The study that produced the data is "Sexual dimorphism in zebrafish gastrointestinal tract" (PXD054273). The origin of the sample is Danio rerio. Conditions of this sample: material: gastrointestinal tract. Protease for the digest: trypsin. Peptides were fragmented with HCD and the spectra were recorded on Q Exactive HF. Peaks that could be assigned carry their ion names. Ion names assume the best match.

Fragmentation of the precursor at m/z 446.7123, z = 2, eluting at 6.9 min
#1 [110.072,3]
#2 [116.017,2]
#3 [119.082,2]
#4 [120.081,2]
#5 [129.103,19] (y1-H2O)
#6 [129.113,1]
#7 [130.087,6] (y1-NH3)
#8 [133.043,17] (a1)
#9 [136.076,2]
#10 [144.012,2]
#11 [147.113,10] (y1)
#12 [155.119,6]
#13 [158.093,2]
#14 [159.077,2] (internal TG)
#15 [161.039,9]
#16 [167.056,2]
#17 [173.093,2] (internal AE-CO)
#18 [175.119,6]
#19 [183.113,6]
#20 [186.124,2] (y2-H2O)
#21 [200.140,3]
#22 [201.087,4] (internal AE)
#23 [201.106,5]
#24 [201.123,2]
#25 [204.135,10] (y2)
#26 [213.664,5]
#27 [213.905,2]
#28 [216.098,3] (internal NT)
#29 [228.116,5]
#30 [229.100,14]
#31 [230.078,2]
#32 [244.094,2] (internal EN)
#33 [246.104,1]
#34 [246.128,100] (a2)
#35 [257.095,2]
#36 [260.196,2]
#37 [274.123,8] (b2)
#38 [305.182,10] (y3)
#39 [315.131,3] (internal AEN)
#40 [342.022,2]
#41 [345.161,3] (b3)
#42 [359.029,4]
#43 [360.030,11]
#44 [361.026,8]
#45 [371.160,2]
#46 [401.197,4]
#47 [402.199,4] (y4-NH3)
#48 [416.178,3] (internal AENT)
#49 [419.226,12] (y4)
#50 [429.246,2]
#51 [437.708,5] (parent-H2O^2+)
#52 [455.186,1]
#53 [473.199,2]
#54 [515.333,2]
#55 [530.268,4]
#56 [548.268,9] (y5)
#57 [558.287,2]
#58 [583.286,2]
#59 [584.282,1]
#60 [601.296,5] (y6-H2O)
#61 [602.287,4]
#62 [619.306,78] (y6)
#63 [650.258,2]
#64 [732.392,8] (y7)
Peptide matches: {"C[Carbamidomethyl]IAENTGK": "99%"}
Calculated mass: 891.4120 Da
Intensity explained: 70%
Bond coverage: 7 of 7
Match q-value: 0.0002
Protein's organism: Danio rerio
Neutral mass: 891.410 Da
Stretches of unproven order: none